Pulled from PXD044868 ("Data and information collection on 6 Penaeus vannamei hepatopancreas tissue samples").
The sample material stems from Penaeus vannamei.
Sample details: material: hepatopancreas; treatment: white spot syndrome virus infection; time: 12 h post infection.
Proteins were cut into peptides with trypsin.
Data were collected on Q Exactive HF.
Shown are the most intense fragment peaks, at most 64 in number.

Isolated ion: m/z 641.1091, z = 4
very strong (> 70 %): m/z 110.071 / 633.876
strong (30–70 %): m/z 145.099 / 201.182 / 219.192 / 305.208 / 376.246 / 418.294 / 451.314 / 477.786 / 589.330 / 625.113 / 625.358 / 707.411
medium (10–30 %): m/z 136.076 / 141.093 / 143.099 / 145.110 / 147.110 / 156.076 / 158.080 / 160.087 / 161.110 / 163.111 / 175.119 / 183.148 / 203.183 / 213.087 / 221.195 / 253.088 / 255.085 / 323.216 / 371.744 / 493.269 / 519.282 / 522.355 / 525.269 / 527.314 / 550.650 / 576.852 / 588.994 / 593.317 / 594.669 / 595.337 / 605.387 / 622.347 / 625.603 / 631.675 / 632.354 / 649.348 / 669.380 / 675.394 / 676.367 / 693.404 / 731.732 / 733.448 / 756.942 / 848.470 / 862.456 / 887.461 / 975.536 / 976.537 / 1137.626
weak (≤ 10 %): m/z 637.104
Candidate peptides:
1) [+304.2054]-APIRPDVVNFVHDQM[+15.9949]AK[+304.2054]: very high
Elemental formula: C100[13C]14H185N31[15N]2O31S | Monoisotopic mass: 2560.4045 Da | Error: +1.1 ppm | Share of listed intensity explained: 44% | Protein: Large ribosomal subunit protein uL4 C-terminal domain-containing protein (C7M84_023806, A0A3R7SZH4) | Position in protein: 34-50 | Species: Penaeus vannamei | Stretches of unproven order: P2-R4, P5-D6
What each peak is:
ion	m/z
Imm-H	110.071
b9 2+	633.876
y1	451.314
b10 2+	707.411
b9-NH3 2+	625.358
b1	376.246
b6 2+	477.786
b13 3+ isotope	589.330
b11 2+	756.942
b13 3+	588.994
y2	522.355
y6-CH4SO 2+	493.269
b14 3+	631.675
y3-CH4SO	605.387
b8 2+	576.852
y5-CH4SO	848.470
y6 2+	525.269
b7 2+	527.314
b12 3+	550.650
y4-CH4SO	733.448
y3	669.380
b4 2+	371.744